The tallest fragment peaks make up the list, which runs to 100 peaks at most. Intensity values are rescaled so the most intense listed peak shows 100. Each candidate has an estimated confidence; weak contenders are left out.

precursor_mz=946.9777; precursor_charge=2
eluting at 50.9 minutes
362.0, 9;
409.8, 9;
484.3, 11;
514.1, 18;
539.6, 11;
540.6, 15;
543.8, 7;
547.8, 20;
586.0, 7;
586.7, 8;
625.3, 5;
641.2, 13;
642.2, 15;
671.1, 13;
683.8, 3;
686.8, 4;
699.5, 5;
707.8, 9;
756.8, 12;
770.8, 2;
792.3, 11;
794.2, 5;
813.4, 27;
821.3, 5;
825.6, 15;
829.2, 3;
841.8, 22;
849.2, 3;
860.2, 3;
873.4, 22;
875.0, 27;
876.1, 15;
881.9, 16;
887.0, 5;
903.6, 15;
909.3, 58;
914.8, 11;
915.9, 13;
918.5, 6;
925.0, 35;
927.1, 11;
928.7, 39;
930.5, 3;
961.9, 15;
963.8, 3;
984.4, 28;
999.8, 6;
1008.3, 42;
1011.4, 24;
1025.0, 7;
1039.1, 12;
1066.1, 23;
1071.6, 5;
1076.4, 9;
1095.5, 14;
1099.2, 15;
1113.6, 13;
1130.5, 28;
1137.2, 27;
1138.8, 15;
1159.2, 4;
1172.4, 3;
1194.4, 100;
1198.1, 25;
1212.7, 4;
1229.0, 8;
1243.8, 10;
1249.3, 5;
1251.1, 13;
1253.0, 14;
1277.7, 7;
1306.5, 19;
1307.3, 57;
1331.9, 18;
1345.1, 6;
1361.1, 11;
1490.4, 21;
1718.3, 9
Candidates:
1) EIDDIIGEVDVM[+15.9949]M[+15.9949]LLR - 0.99
Modified residues: oxidation on M12 and oxidation on M13
Formula: C80H137N19O29S2
Calculated monoisotopic mass: 1891.9271 Da
Error: +7.3 ppm
Matched intensity: 35%
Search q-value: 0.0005
Protein match: Aspartate carbamoyltransferase (pyrB, A0A2T5IL26)
Position in protein: 210-225
Organism: Trichococcus patagoniensis
Peak identities: 547.8 [y4], 794.2 [y6 +VM[+15.9949]], 909.3 [y7 +D], 1008.3 [y8 +V], 1137.2 [y9 +E], 1194.4 [y10 +G], 1307.3 [y11 +I], 825.6 [y14^2+ +DDI], 586.0 [b5], 984.4 [b9], 1099.2 [b10 +D], 1198.1 [b11 +V], 671.1 [a6]

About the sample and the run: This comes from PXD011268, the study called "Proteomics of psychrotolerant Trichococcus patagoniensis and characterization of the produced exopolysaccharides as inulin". The specimen is from Trichococcus patagoniensis. Sample details: strain: DSM 18806T; material: cells; treatment: growth at 0 °C; extract: French press lysate, in-gel tryptic digest; fraction: gel slice c. Proteolytic enzyme: trypsin. Acquisition details: instrument LTQ Orbitrap, fragmentation CID. Fragment masses are of low resolution, good to about 0.5 m/z.